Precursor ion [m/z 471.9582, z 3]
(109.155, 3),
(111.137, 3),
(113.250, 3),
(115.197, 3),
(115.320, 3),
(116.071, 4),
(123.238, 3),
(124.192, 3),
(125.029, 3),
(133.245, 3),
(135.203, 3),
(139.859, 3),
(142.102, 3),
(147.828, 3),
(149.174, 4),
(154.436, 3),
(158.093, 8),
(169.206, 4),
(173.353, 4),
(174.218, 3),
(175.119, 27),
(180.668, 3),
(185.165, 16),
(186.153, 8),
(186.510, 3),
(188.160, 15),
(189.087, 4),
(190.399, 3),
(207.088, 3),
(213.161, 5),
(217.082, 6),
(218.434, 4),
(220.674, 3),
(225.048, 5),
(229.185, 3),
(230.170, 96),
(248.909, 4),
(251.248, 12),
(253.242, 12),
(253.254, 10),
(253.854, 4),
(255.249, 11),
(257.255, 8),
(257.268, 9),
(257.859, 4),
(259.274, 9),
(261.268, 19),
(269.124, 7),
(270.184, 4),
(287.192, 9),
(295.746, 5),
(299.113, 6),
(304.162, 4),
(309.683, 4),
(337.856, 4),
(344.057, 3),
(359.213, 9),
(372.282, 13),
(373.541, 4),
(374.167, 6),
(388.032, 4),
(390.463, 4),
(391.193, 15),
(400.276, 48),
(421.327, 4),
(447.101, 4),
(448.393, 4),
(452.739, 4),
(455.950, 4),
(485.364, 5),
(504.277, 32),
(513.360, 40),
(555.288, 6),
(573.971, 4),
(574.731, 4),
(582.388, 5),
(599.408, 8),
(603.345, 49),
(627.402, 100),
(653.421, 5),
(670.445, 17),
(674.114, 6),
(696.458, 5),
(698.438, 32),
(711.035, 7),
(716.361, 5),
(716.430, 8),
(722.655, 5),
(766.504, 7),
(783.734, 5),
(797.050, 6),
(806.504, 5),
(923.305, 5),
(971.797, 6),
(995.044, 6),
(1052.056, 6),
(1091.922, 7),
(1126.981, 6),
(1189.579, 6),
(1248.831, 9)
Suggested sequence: [+229.1629]-GLLNAIVISER, 99%
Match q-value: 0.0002 | Neutral mass: 1412.853 Da | Order not fixed by the main ion series: none
Ion assignments:
627.40 b4
230.17 whole tag
603.35 y5
400.28 b2
513.36 b3
504.28 y4
698.44 b5
175.12 y1
670.45 a5
185.17 int. IV-CO
391.19 y3
372.28 a2
287.19 b1
599.41 a4
158.09 y1-NH3
716.43 y6
217.08 int. SE
374.17 y3-NH3
213.16 int. IV
485.36 a3
189.09 int. SE-CO
304.16 y2

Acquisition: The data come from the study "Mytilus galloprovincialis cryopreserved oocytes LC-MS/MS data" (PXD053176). The sample comes from Mytilus galloprovincialis. Sample details: material: oocytes; multiplexed conditions: seawater control, DMSO 1.5 M, ethylene glycol 1.5 M, each cryoprotectant with flash freezing or monitored slow freezing; fraction: 7. Digest: trypsin. Mass spectrometer: LTQ Orbitrap Elite.